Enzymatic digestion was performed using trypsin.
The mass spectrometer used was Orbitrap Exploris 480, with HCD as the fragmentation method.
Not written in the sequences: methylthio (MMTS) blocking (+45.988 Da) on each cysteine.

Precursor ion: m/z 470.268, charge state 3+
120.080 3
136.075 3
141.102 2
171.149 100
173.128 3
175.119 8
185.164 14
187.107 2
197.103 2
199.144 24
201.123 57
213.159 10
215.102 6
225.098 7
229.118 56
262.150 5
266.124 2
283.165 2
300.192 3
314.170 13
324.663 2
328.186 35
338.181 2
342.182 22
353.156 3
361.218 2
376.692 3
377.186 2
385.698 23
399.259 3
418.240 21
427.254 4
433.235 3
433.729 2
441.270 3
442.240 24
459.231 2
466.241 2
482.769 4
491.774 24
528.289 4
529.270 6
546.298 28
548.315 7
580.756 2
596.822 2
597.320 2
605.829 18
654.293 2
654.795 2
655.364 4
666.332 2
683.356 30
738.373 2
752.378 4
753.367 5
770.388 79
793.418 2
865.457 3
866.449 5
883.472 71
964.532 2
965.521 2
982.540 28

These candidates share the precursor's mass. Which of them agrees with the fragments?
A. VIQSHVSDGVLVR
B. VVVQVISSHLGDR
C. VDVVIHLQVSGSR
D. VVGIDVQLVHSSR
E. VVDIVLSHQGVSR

It is E, VVDIVLSHQGVSR. Tally of matched b and y ions: 5 for A, 5 for B, 8 for C, 5 for D and 19 for E.

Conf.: 99%
Annotated peaks: [(171.149, "a(2)"), (173.128, "internal LS-CO"), (175.119, "y(1)"), (185.164, "internal IV-CO"), (187.107, "internal VS"), (197.103, "internal SH-CO"), (199.144, "b(2)"), (201.123, "internal LS"), (213.159, "internal IV"), (215.102, "internal VD"), (225.098, "internal SH"), (229.118, "internal DI"), (262.150, "y(2)"), (266.124, "internal HQ"), (300.192, "internal VLS"), (314.170, "b(3)"), (328.186, "internal VDI"), (338.181, "internal LSH"), (342.182, "y(6) 2+"), (353.156, "internal SHQ"), (361.218, "y(3)"), (376.692, "y(7)-H2O 2+"), (377.186, "y(7)-NH3 2+"), (385.698, "y(7) 2+"), (399.259, "a(4)"), (418.240, "y(4)"), (427.254, "b(4)"), (433.235, "y(8)-H2O 2+"), (433.729, "y(8)-NH3 2+"), (441.270, "internal DIVL"), (442.240, "y(8) 2+"), (466.241, "internal LSHQ"), (482.769, "y(9)-H2O 2+"), (491.774, "y(9) 2+"), (528.289, "y(5)-H2O"), (529.270, "y(5)-NH3"), (546.298, "y(5)"), (548.315, "y(10) 2+"), (596.822, "y(11)-H2O 2+"), (597.320, "y(11)-NH3 2+"), (605.829, "y(11) 2+"), (655.364, "y(12) 2+"), (666.332, "y(6)-NH3"), (683.356, "y(6)"), (752.378, "y(7)-H2O"), (753.367, "y(7)-NH3"), (770.388, "y(7)"), (865.457, "y(8)-H2O"), (866.449, "y(8)-NH3"), (883.472, "y(8)"), (964.532, "y(9)-H2O"), (965.521, "y(9)-NH3"), (982.540, "y(9)")]